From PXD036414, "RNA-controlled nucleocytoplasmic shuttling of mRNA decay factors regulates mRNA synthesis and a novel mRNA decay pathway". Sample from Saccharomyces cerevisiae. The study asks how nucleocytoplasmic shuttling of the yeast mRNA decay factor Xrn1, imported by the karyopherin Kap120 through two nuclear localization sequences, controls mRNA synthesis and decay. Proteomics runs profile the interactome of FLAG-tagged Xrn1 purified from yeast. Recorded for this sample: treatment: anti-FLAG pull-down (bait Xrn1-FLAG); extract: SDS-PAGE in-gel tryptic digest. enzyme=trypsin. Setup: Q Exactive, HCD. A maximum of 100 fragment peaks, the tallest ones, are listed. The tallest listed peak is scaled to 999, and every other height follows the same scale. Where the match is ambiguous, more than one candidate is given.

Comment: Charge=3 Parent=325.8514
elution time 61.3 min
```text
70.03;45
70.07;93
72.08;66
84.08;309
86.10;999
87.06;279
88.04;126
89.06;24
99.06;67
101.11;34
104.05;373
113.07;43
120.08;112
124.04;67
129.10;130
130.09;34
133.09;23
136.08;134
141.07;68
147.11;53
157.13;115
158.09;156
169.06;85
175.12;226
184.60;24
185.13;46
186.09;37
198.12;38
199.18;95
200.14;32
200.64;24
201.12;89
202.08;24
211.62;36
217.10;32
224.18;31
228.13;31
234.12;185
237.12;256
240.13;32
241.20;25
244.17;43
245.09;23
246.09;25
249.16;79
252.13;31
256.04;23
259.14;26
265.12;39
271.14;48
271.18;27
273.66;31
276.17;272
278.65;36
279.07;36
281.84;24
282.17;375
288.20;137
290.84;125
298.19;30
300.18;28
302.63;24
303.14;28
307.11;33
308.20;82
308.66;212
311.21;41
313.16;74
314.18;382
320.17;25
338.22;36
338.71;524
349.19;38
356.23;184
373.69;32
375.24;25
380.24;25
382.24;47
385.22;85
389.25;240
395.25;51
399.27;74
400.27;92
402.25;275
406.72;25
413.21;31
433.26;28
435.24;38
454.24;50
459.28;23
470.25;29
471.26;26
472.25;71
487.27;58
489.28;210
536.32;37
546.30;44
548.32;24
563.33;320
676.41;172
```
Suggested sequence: KLNMSNIR [98%]
Error: -0.8 ppm
Explained intensity: 36%
Bonds covered: 5 of 7
Residues the ladder does not order: K1-N3
Fragment matches: 84.08: immonium K-NH3 | 86.10: immonium L/I | 87.06: immonium N | 101.11: a1 | 104.05: immonium M | 158.09: y1-NH3 | 175.12: y1 | 224.18: b2-H2O | 271.18: y2-NH3 | 278.65: b5-H2O++ | 288.20: y2 | 320.17: parent-NH3+++ | 338.22: b3-H2O | 356.23: b3 | 385.22: y3-NH3 | 402.25: y3 | 459.28: a4 | 470.25: b4-NH3 | 472.25: y4-NH3 | 487.27: b4 | 489.28: y4